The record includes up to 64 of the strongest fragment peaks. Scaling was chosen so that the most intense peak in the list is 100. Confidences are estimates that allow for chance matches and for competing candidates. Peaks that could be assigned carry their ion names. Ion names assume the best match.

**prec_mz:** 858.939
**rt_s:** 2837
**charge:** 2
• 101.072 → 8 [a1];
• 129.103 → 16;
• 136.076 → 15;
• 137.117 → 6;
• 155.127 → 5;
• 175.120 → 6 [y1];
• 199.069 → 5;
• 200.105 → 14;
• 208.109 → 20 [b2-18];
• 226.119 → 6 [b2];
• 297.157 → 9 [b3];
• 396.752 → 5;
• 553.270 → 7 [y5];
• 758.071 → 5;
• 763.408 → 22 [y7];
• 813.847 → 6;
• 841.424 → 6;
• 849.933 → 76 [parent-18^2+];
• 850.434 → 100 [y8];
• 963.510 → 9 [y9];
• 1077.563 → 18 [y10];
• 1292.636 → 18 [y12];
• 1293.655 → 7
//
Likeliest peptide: QPAQSQNLSPLSGFSR (99%)
Molecular formula: C73H117N23O25; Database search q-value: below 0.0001; From protein: Cingulin (CGN, Q9P2M7); Location: 250-265; Neutral mass: 1715.863 Da; Order taken from the database: Q1-P2, S5-Q6, P10-L11, S12-S15

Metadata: Conditions of this sample: organism: Homo sapiens; hepatitis C virus; strain: Huh7.5; material: cell lysate streptavidin pull-down; extract: biotinylated proteins, streptavidin enrichment, in-gel trypsin digest. The proteins had been digested by trypsin. The instrument in this experiment was Q Exactive; ions were fragmented by HCD.